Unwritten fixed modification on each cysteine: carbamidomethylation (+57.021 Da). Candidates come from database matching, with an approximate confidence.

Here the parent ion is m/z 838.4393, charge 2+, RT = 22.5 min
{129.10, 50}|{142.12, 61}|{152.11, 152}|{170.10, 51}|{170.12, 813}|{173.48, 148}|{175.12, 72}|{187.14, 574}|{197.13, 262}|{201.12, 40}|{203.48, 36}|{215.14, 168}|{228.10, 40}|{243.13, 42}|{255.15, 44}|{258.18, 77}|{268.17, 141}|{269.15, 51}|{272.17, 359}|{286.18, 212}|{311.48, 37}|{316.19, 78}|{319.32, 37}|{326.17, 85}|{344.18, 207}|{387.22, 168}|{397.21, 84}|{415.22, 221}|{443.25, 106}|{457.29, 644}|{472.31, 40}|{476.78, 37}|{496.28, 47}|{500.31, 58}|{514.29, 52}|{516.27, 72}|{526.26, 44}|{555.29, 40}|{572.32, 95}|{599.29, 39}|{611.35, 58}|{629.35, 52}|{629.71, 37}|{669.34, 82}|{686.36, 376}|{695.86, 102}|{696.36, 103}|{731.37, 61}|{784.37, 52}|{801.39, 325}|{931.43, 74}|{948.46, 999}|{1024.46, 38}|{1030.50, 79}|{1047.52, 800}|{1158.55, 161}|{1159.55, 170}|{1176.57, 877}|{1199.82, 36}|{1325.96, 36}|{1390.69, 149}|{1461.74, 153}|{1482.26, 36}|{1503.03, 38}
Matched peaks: 175.12 is y(1); 272.17 is y(2); 457.29 is y(4); 572.32 is y(5); 686.36 is y(6); 801.39 is y(7); 948.46 is y(8); 1047.52 is y(9); 1176.57 is y(10); 1390.69 is y(11); 695.86 is y(11)^2; 1461.74 is y(12); 731.37 is y(12)^2; 215.14 is b(2); 286.18 is b(3); 500.31 is b(4); 629.35 is b(5); 255.15 is y(2)-17; 555.29 is y(5)-17; 669.34 is y(6)-17; 784.37 is y(7)-17; 931.43 is y(8)-17; 1030.50 is y(9)-17; 1158.55 is y(10)-18; 1159.55 is y(10)-17; 197.13 is b(2)-18; 268.17 is b(3)-18; 187.14 is a(2); 258.18 is a(3); 472.31 is a(4); 316.19 is internal K[+86.0368]E-28; 326.17 is internal K[+86.0368]E-18; 344.18 is internal K[+86.0368]E; 387.22 is internal TAK[+86.0368]; 397.21 is internal AK[+86.0368]E-18; 415.22 is internal AK[+86.0368]E; 443.25 is internal K[+86.0368]EV; 514.29 is internal AK[+86.0368]EV; 516.27 is internal TAK[+86.0368]E; 696.36 is y(11)^2 iso1
Leading candidate: LTAK[+86.0368]EVFDNDGKPR
Reliability: probable, 90%
Theoretical neutral mass: 1674.8577 Da
Share of listed intensity explained: 81%
Bonds covered: 11 of 13
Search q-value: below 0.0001
Protein match: Protein phosphatase 3 catalytic subunit alpha (Ppp3ca, P63328)
Location: 29-42
Taxon: Mus musculus
Precursor neutral mass: 1674.864 Da
Residues the ladder does not order: L1-T2, G11-K12

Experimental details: This one is from Mus musculus. Digestion of the proteins employed trypsin. The instrument in this experiment was Q Exactive Plus; ions were fragmented by HCD.